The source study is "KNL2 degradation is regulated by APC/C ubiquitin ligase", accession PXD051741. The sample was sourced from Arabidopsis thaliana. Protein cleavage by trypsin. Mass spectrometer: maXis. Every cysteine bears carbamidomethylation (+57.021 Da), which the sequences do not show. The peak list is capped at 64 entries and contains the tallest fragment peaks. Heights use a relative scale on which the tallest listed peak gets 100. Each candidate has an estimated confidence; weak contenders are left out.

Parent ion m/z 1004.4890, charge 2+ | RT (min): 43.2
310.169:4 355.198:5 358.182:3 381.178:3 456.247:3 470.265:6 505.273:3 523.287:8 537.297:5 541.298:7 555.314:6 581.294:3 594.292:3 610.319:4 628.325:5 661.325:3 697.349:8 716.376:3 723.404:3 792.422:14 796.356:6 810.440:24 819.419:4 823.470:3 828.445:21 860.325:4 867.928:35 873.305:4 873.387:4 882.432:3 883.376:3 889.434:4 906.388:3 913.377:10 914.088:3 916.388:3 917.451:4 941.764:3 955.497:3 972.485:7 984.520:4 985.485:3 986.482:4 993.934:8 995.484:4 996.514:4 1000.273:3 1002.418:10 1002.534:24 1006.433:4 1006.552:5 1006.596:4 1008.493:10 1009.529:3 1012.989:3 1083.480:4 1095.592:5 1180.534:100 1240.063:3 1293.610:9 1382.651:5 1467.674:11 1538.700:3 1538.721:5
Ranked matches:
1) SSVPVASSLPGIGM[+15.9949]DSM[+15.9949]AAAK 99%
Mods: oxidation on M14 and oxidation on M17
Molecular formula: C83H142N22O31S2
Precursor error: -0.9 ppm
Bonds covered: 10 of 20
Precursor neutral mass: 2006.963 Da
Residues whose order the peaks leave open: P4-V5, G11-I12, G13-D15, S16-K21
Fragment assignments: [(1180.534, "y12+"), (867.928, "y18++"), (810.440, "b9-H2O+"), (828.445, "b9+"), (1467.674, "y15+"), (913.377, "y9+"), (1293.610, "y13+"), (697.349, "b8-H2O+"), (523.287, "b6-H2O+"), (541.298, "b6+"), (972.485, "prec-CH4SO++"), (555.314, "int. PVASSL"), (470.265, "b5+"), (355.198, "int. PVAS"), (1538.721, "y16+"), (628.325, "b7+"), (1095.592, "b12+"), (1083.480, "y11+"), (995.484, "prec-H2O++"), (917.451, "y19++"), (610.319, "b7-H2O+"), (594.292, "y6+")]